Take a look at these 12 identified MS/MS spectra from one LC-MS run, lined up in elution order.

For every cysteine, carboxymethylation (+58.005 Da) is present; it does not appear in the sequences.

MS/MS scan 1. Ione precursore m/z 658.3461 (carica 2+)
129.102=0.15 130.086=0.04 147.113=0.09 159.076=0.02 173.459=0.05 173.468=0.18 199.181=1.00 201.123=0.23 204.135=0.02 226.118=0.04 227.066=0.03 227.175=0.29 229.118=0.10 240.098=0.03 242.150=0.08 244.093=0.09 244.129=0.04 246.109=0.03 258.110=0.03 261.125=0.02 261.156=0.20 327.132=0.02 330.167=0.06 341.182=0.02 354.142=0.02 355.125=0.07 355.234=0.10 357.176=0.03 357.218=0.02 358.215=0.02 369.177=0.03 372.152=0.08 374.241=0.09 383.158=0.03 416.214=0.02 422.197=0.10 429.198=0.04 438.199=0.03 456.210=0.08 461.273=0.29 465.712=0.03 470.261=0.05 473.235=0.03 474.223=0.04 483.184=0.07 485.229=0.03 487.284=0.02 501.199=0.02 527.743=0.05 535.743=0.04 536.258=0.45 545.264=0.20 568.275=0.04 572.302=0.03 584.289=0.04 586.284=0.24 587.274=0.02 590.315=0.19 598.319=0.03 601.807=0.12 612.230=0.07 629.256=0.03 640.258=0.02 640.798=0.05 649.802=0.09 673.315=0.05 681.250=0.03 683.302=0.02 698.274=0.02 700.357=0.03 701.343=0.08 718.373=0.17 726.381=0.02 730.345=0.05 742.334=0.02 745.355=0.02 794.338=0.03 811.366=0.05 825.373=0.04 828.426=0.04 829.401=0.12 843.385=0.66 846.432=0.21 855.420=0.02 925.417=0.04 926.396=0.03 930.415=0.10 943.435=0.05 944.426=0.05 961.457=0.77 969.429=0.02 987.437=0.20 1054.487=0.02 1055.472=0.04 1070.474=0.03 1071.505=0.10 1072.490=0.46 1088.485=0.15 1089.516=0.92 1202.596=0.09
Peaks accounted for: 147.113 y1, 261.156 y2, 374.241 y3, 461.273 y4, 590.315 y5, 718.373 y6, 846.432 y7, 961.457 y8, 1089.516 y9, 545.264 y9^2+, 1202.596 y10, 601.807 y10^2+, 227.175 b2, 355.234 b3, 470.261 b4, 598.319 b5, 726.381 b6, 855.420 b7, 129.102 y1-H2O, 130.086 y1-NH3, 244.129 y2-NH3, 572.302 y5-H2O, 700.357 y6-H2O, 701.343 y6-NH3, 828.426 y7-H2O, 829.401 y7-NH3, 944.426 y8-NH3, 1071.505 y9-H2O, 1072.490 y9-NH3, 536.258 y9-H2O^2+, 199.181 a2, 201.123 SL internal, 240.098 QE-H2O internal, 242.150 IQ internal, 244.093 QD internal, 258.110 QE internal, 330.167 ESL internal, 357.176 IQD internal, 372.152 QDQ internal
Peptide call: IIQDQQESLNK
Estimated confidence: very high, 99%

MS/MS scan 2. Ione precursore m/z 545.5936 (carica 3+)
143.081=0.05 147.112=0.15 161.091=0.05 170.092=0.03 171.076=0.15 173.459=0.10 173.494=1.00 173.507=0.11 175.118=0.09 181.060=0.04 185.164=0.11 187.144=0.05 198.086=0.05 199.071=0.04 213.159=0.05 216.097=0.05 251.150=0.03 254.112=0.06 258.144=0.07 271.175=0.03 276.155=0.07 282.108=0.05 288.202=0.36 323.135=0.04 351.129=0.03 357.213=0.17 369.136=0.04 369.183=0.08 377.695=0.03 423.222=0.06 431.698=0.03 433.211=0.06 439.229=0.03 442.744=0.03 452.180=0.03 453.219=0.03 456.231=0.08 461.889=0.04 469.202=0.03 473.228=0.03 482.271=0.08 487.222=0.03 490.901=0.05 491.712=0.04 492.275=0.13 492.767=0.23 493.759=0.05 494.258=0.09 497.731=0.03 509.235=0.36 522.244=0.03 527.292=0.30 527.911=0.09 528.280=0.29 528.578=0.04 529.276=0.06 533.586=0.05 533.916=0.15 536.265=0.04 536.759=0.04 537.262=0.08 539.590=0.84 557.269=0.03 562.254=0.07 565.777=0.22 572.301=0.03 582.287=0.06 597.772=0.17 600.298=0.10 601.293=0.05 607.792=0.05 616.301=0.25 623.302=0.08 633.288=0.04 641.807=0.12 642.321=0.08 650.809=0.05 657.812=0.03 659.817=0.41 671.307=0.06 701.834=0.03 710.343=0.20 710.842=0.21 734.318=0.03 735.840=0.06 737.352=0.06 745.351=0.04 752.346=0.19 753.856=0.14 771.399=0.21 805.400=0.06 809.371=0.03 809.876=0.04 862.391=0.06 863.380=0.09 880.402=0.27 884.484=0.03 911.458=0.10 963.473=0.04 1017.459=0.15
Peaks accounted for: 147.112 y1, 276.155 y2, 423.222 y3, 494.258 y4, 623.302 y5, 752.346 y6, 880.402 y7, 1017.459 y8, 509.235 y8^2+, 565.777 y9^2+, 616.301 y10^2+, 659.817 y11^2+, 710.343 y12^2+, 753.856 y13^2+, 216.097 b2, 258.144 y2-H2O, 862.391 y7-H2O, 863.380 y7-NH3, 431.698 y7-H2O^2+, 557.269 y9-NH3^2+, 607.792 y10-NH3^2+, 650.809 y11-H2O^2+, 701.834 y12-NH3^2+, 745.351 y13-NH3^2+, 198.086 b2-H2O, 199.071 b2-NH3, 600.298 b6-H2O, 737.352 b7-H2O, 369.183 b7-H2O^2+, 433.211 b8-H2O^2+, 497.731 b9-H2O^2+, 562.254 b10-H2O^2+, 597.772 b11-H2O^2+, 671.307 b12-H2O^2+, 539.590 parent-H2O^3+, 251.150 LH internal, 439.229 STLH internal, 710.842 y12^2+ isotope
Peptide call: QSTSTLHQEEAFEK
Estimated confidence: very high, 99%

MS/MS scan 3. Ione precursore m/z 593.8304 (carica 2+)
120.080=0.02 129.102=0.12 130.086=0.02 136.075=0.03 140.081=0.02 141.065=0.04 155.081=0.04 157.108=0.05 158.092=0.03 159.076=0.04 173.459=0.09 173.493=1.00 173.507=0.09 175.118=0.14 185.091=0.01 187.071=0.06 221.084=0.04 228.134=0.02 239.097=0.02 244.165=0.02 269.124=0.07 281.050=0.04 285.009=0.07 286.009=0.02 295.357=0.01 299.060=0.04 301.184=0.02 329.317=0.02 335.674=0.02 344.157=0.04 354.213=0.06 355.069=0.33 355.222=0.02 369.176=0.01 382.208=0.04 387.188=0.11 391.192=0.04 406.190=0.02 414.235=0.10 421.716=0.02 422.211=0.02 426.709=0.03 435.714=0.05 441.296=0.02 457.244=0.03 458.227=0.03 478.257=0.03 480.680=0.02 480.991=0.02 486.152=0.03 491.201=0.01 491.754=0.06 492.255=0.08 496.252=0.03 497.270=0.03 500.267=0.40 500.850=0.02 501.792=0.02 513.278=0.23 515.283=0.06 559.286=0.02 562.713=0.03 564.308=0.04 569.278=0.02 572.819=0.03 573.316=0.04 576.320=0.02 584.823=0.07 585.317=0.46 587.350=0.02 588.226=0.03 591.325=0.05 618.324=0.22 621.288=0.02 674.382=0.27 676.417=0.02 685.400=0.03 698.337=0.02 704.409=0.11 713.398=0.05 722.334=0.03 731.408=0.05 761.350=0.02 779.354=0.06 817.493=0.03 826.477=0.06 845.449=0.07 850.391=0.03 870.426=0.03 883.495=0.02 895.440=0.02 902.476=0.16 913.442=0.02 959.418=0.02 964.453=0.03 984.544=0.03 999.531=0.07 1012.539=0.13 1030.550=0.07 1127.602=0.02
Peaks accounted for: 175.118 y1, 587.350 y5, 674.382 y6, 1030.550 y9, 513.278 b4, 713.398 b6, 826.477 b7, 883.495 b8, 1012.539 b9, 157.108 y1-H2O, 158.092 y1-NH3, 344.157 y3-NH3, 457.244 y4-NH3, 496.252 b4-NH3, 685.400 a6, 984.544 a9, 584.823 parent-H2O^2+, 585.317 parent-NH3^2+
Peptide call: RQLDSILGER
Estimated confidence: very high, 99%

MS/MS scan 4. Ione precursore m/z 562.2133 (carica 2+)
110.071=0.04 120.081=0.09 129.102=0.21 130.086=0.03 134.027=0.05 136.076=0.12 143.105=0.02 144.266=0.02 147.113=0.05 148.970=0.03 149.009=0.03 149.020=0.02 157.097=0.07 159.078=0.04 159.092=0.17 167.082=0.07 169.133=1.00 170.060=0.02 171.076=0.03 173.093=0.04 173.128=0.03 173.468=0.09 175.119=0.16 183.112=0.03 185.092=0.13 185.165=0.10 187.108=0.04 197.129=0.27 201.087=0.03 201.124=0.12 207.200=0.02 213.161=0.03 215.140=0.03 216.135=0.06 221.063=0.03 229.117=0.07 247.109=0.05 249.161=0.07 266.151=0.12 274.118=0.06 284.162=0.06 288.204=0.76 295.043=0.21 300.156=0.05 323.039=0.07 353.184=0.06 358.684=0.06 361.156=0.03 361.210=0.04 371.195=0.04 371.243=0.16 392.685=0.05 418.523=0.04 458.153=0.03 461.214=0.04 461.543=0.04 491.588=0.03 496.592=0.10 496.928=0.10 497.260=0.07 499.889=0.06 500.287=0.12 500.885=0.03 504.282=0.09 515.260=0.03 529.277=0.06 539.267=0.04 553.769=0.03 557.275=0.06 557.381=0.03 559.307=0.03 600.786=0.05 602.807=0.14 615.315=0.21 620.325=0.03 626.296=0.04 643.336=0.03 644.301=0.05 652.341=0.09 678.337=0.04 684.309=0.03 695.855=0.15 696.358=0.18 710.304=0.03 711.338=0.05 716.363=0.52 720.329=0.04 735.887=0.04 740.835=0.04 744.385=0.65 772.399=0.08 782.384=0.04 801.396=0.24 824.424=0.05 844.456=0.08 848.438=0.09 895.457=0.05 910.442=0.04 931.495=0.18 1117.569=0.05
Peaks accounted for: 175.119 y1, 371.243 y3, 500.287 y4, 615.315 y5, 801.396 y6, 323.039 b2, 392.685 y6-NH3^2+, 134.027 a1, 295.043 a2, 159.092 immonium W
Peptide call: CCWDEPVR
Estimated confidence: high, 90%

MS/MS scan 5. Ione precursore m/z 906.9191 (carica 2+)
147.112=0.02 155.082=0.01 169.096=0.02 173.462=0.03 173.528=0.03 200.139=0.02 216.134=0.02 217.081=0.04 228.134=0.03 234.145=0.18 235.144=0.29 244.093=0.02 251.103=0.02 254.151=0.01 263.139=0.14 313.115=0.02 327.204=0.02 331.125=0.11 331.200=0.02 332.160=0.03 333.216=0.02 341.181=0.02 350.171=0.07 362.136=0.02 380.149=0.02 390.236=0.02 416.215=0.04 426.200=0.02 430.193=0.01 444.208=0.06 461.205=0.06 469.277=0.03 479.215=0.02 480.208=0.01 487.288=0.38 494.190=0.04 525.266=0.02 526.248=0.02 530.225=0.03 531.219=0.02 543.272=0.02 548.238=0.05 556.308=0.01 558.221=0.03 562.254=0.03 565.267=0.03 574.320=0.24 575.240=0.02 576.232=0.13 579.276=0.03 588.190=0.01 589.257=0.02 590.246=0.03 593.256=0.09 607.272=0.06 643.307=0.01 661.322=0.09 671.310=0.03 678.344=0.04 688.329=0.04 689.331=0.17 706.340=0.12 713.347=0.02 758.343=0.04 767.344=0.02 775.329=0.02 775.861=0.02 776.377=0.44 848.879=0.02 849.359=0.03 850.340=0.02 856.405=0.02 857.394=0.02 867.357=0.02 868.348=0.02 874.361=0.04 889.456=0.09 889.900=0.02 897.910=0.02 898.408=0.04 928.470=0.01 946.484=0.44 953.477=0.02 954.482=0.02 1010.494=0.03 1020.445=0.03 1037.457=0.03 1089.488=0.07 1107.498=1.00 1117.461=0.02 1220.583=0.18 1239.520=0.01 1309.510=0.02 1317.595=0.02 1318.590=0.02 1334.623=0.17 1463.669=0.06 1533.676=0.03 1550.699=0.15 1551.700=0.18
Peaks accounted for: 147.112 y1, 234.145 y2, 333.216 y3, 390.236 y4, 487.288 y5, 574.320 y6, 776.377 y8, 889.456 y9, 946.484 y10, 1107.498 y11, 1220.583 y12, 1334.623 y13, 1463.669 y14, 1550.699 y15, 775.861 y15^2+, 263.139 b2, 350.171 b3, 479.215 b4, 593.256 b5, 706.340 b6, 867.357 b7, 1037.457 b9, 1239.520 b11, 216.134 y2-H2O, 469.277 y5-H2O, 556.308 y6-H2O, 928.470 y10-H2O, 1089.488 y11-H2O, 1317.595 y13-NH3, 1533.676 y15-NH3, 767.344 y15-NH3^2+, 848.879 y16-NH3^2+, 332.160 b3-H2O, 461.205 b4-H2O, 575.240 b5-H2O, 576.232 b5-NH3, 688.329 b6-H2O, 235.144 a2, 678.344 a6, 897.910 parent-H2O^2+, 898.408 parent-NH3^2+, 155.082 PG internal, 200.139 NI-CO internal, 217.081 SE internal, 228.134 NI internal, 244.093 EN internal, 251.103 YS internal, 254.151 PGV internal, 313.115 SEN-H2O internal, 331.125 SEN internal, 341.181 SPGV internal, 444.208 SENI internal, 494.190 YSEN internal, 1318.590 y13-NH3 isotope, 1551.700 y15 isotope
Peptide call: VYSENICGLSDSPGVSK
Estimated confidence: very high, 99%

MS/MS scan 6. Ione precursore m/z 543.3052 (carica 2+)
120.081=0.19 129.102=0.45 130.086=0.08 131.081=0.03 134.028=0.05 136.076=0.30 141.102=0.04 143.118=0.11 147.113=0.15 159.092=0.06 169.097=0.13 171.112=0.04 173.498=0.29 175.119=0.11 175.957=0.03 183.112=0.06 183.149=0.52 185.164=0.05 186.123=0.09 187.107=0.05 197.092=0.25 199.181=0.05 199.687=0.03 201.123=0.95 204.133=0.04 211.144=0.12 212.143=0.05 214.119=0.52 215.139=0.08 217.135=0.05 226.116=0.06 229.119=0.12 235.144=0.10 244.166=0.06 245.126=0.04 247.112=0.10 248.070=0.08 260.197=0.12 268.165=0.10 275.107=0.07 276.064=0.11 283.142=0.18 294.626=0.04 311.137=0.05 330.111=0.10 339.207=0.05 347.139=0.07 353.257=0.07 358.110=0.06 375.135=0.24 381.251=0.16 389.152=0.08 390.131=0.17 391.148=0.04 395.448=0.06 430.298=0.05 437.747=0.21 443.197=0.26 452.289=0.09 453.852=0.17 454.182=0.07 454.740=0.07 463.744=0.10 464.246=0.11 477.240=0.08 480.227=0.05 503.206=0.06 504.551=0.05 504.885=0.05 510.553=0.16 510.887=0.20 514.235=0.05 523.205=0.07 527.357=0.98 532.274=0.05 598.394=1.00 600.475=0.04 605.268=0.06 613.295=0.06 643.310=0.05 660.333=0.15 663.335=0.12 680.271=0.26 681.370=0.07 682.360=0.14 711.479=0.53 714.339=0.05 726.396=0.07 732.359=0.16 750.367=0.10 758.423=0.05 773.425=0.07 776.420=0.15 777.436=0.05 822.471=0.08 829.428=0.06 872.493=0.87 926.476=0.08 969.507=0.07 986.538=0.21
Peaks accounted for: 147.113 y1, 260.197 y2, 430.298 y4, 527.357 y5, 598.394 y6, 711.479 y7, 872.493 y8, 986.538 y9, 214.119 b2, 375.135 b3, 129.102 y1-H2O, 130.086 y1-NH3, 969.507 y9-NH3, 197.092 b2-NH3, 358.110 b3-NH3, 186.123 a2, 347.139 a3, 268.165 PGL internal, 381.251 PGLI internal, 389.152 NCL internal, 443.197 CLAP internal
Peptide call: VNCLAPGLIK
Estimated confidence: very high, 99%

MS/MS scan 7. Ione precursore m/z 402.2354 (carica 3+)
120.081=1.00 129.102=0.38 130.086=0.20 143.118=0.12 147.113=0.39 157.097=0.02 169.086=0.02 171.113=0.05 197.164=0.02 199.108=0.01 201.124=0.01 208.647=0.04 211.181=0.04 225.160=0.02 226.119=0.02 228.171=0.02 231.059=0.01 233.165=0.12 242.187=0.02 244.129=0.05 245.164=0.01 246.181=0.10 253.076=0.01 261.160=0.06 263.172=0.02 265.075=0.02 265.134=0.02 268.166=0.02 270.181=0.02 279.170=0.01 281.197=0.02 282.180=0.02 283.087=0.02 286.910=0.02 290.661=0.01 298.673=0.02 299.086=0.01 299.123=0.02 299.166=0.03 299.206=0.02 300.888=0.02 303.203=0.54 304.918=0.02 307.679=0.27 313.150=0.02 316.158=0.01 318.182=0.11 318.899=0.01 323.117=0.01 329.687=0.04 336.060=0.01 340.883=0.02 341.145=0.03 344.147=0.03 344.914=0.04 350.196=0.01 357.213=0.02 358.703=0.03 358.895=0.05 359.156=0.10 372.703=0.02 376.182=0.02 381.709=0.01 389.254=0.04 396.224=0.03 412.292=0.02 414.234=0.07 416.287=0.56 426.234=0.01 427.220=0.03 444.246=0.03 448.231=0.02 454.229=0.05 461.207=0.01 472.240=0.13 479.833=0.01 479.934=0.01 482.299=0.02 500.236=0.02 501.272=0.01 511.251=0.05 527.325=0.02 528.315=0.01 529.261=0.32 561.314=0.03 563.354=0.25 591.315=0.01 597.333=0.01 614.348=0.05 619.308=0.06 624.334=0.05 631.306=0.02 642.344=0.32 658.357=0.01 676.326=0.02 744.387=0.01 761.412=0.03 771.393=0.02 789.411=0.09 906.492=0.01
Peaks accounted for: 147.113 y1, 246.181 y2, 303.203 y3, 416.287 y4, 208.647 y4^2+, 563.354 y5, 282.180 y5^2+, 906.492 y8, 171.113 b2, 299.206 b3, 414.234 b4, 529.261 b5, 265.134 b5^2+, 642.344 b6, 789.411 b7, 129.102 y1-H2O, 130.086 y1-NH3, 228.171 y2-H2O, 281.197 b3-H2O, 396.224 b4-H2O, 199.108 b4-NH3^2+, 511.251 b5-H2O, 624.334 b6-H2O, 143.118 a2, 614.348 a6, 157.097 GV internal, 231.059 DD internal, 233.165 LF-CO internal, 242.187 LK internal, 244.129 KD internal, 261.160 LF internal, 270.181 LGV internal, 318.182 FLG internal, 344.147 DDL internal, 357.213 LKD internal, 359.156 KDD internal, 472.240 LKDD internal, 120.081 immonium F
Peptide call: GLKDDLFLGVK
Estimated confidence: very high, 99%

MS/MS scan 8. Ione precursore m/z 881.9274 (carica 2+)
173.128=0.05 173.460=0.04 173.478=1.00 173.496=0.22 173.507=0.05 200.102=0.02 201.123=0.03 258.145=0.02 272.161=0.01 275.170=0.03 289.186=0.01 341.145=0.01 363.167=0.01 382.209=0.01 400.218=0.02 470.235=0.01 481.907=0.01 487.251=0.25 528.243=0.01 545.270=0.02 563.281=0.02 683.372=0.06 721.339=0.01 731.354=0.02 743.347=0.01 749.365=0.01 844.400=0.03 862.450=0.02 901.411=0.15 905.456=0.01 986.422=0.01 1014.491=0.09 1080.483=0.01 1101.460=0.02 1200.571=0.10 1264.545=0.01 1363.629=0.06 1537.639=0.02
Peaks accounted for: 275.170 y2, 487.251 y4, 683.372 y6, 844.400 y7, 901.411 y8, 1014.491 y9, 1200.571 y10, 1363.629 y11, 201.123 b2, 272.161 b3, 400.218 b4, 563.281 b5, 749.365 b6, 862.450 b7, 1080.483 b9, 258.145 y2-NH3, 382.209 b4-H2O, 545.270 b5-H2O, 731.354 b6-H2O, 173.128 a2, 200.102 AQ internal, 341.145 PDQ internal, 363.167 AQY internal
Peptide call: SIAQYWLGCPVPDQK
Estimated confidence: very high, 99%

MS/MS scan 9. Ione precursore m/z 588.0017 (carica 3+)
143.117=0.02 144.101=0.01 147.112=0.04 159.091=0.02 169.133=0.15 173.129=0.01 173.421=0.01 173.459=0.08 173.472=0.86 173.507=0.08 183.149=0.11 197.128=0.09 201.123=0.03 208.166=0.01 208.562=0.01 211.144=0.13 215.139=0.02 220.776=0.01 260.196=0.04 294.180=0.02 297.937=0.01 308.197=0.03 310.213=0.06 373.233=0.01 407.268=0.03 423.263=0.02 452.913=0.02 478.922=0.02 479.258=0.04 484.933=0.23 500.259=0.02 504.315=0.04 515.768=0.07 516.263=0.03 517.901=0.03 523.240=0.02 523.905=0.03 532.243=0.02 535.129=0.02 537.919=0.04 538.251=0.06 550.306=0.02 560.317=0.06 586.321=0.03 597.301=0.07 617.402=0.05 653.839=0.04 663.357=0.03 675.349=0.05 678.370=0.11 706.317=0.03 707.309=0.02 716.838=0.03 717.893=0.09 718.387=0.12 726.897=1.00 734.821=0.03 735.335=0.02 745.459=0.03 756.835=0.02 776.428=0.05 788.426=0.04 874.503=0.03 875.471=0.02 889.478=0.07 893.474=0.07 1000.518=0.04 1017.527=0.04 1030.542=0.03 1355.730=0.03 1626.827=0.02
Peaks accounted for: 147.112 y1, 260.196 y2, 423.263 y3, 560.317 y4, 675.349 y5, 788.426 y6, 889.478 y7, 1017.527 y8, 1355.730 y11, 678.370 y11^2+, 726.897 y12^2+, 484.933 y12^3+, 776.428 y13^2+, 550.306 y14^3+, 211.144 b2, 310.213 b3, 407.268 b4, 504.315 b5, 617.402 b6, 745.459 b7, 1000.518 y8-NH3, 500.259 y8-H2O^2+, 717.893 y12-H2O^2+, 718.387 y12-NH3^2+, 183.149 a2, 169.133 PV-CO internal, 197.128 PV internal, 215.139 TL internal, 294.180 PVP internal, 308.197 PPL internal
Peptide call: LPVPPLQQTLDHYLK
Estimated confidence: very high, 99%

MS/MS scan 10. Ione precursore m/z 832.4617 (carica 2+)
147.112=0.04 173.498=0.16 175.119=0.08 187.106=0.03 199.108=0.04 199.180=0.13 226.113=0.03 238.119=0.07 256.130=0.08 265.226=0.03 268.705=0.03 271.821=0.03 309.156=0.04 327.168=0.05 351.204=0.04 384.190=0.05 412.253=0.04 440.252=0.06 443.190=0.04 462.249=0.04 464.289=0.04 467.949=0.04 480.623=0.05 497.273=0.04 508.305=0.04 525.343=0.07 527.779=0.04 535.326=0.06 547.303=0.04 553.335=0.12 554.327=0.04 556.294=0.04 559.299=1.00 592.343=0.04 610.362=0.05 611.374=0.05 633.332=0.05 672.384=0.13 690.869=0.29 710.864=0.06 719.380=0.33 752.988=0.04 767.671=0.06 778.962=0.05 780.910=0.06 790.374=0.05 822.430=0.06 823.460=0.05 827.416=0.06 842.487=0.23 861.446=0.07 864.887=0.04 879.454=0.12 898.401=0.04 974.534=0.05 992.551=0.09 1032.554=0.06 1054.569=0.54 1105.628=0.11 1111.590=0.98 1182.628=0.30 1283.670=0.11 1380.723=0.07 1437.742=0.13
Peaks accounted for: 175.119 y1, 462.249 y3, 559.299 y4, 672.384 y5, 842.487 y7, 1054.569 y9, 527.779 y9^2+, 1111.590 y10, 556.294 y10^2+, 1182.628 y11, 1283.670 y12, 1380.723 y13, 690.869 y13^2+, 1437.742 y14, 719.380 y14^2+, 553.335 b6, 610.362 b7, 822.430 b9, 879.454 b10, 992.551 b11, 1105.628 b12, 547.303 y10-H2O^2+, 633.332 y12-H2O^2+, 710.864 y14-NH3^2+, 464.289 b5-H2O, 535.326 b6-H2O, 592.343 b7-H2O, 861.446 b10-H2O, 974.534 b11-H2O, 199.180 a2, 525.343 a6, 823.460 parent-H2O^2+, 199.108 PT internal, 238.119 GPT-H2O internal, 256.130 GPT internal, 327.168 GPTA internal
Peptide call: LLGPTAGPDGLIPWTR
Estimated confidence: very high, 99%

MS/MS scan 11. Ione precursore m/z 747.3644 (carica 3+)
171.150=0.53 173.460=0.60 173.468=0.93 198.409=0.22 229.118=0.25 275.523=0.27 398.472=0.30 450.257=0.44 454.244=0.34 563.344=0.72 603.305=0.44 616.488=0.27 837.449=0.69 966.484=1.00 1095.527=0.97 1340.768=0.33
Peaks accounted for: 450.257 y4, 563.344 y5, 837.449 y7, 966.484 y8, 1095.527 y9, 603.305 b5, 454.244 b4-H2O, 171.150 a2
Peptide call: VVWSMVSENLEECIITTTK
Estimated confidence: high, 90%

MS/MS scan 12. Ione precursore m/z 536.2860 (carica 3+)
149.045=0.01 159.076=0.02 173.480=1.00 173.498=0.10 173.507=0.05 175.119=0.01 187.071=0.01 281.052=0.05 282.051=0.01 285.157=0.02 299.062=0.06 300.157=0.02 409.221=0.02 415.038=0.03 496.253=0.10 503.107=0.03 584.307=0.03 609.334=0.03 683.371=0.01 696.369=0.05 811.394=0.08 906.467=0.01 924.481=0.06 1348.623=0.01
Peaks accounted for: 175.119 y1, 409.221 y3, 496.253 y4, 609.334 y5, 696.369 y6, 811.394 y7, 924.481 y8, 187.071 b2, 300.157 b3, 584.307 b6, 683.371 b7, 906.467 y8-H2O, 159.076 a2, 285.157 VNA internal
Peptide call: DALVNAVIDSLSAYR
Estimated confidence: very high, 99%

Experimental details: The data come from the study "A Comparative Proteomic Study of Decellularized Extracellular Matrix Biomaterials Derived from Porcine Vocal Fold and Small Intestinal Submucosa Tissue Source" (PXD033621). The sample was sourced from Sus scrofa. Sample conditions: material: vocal fold; treatment: decellularized. The proteins underwent trypsin digestion. Note that the instrument was Orbitrap Fusion.